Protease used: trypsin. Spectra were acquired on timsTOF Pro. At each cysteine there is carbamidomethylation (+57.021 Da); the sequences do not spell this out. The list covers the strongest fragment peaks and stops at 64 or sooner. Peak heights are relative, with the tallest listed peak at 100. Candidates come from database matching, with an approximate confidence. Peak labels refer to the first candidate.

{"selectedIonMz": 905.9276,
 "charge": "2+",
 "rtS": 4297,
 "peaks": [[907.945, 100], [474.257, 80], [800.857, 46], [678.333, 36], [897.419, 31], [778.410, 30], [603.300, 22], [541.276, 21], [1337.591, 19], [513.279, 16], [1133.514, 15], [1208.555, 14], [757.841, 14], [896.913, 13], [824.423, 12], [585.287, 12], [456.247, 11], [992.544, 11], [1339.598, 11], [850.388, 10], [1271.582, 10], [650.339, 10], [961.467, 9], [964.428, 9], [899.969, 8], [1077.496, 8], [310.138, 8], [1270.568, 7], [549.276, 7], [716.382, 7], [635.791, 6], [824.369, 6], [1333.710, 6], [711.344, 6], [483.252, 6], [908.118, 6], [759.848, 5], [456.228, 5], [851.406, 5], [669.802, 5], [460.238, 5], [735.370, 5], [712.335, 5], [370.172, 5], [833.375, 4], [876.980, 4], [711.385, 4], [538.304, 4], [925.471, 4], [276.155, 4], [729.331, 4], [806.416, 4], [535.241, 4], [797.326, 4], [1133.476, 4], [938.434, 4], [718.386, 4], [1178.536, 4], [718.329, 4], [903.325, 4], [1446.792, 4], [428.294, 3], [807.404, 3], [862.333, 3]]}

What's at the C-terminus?
K = lysine.

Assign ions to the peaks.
[(276.155, "y2"), (474.257, "y4"), (603.300, "y5"), (716.382, "y6"), (961.467, "y8"), (1133.514, "y10"), (1270.568, "y11"), (635.791, "y11++"), (800.857, "y14++"), (541.276, "b5"), (678.333, "b6"), (850.388, "b8"), (964.428, "b9"), (1208.555, "b11"), (1337.591, "b12"), (456.247, "y4-H2O"), (585.287, "y5-H2O"), (759.848, "b14-NH3++"), (824.369, "b15-NH3++"), (513.279, "a5"), (650.339, "a6"), (896.913, "precursor-H2O++"), (897.419, "precursor-NH3++"), (1271.582, "y11 M+1")]

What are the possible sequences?
PISGWHGDNMIEPTEK (prob. 99%)

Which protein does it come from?
Tr-type G domain-containing protein (XAT740_LOCUS4815, A0A813VIK8, Adineta ricciae), residues 192 to 207 (shared; other genes: 6).

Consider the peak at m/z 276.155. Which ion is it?
Ion: y2. m/z: 276.155. Corresponds to the last 2 residues (EK), charge 1+.

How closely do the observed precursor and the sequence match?
The expected m/z is 905.9251, making the error +2.8 ppm.

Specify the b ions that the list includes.
b5, b6, b8, b9, b11 and b12.